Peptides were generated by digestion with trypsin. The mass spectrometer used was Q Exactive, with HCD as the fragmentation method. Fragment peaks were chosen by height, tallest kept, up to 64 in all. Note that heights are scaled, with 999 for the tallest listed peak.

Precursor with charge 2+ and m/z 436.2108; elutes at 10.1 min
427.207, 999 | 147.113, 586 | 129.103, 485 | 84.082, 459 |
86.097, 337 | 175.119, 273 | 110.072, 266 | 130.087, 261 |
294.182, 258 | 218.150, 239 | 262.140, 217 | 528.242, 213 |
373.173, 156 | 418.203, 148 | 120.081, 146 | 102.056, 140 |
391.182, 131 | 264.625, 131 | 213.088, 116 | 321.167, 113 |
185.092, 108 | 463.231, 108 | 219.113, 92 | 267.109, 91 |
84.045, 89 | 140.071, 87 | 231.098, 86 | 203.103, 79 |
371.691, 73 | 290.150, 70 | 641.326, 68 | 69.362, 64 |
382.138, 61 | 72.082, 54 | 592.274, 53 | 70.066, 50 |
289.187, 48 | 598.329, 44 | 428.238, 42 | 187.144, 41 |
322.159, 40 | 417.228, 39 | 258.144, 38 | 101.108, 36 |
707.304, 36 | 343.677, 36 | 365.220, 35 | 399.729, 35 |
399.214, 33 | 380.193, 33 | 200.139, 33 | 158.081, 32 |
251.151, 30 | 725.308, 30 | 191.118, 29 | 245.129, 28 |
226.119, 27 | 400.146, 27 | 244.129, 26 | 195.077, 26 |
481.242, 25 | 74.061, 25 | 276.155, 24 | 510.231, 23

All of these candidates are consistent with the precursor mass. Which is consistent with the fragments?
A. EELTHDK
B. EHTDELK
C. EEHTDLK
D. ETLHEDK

(D)

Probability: 99%
Fragment assignments:
m/z 147.11: y1
m/z 262.14: y2
m/z 391.18: y3
m/z 528.24: y4
m/z 264.63: y4^2
m/z 641.33: y5
m/z 321.17: y5^2
m/z 371.69: y6^2
m/z 231.10: b2
m/z 481.24: b4
m/z 725.31: b6
m/z 129.10: y1-18
m/z 130.09: y1-17
m/z 244.13: y2-18
m/z 373.17: y3-18
m/z 510.23: y4-18
m/z 213.09: b2-18
m/z 463.23: b4-18
m/z 592.27: b5-18
m/z 707.30: b6-18
m/z 102.06: a1
m/z 203.10: a2
m/z 427.21: parent-18^2
m/z 251.15: internal-LH
m/z 267.11: internal-HE
m/z 380.19: internal-LHE
m/z 382.14: internal-HED
m/z 74.06: imm(T)
m/z 84.05: imm(E-18)
m/z 84.08: imm(K-17)
m/z 86.10: imm(L/I)
m/z 101.11: imm(K)
m/z 110.07: imm(H)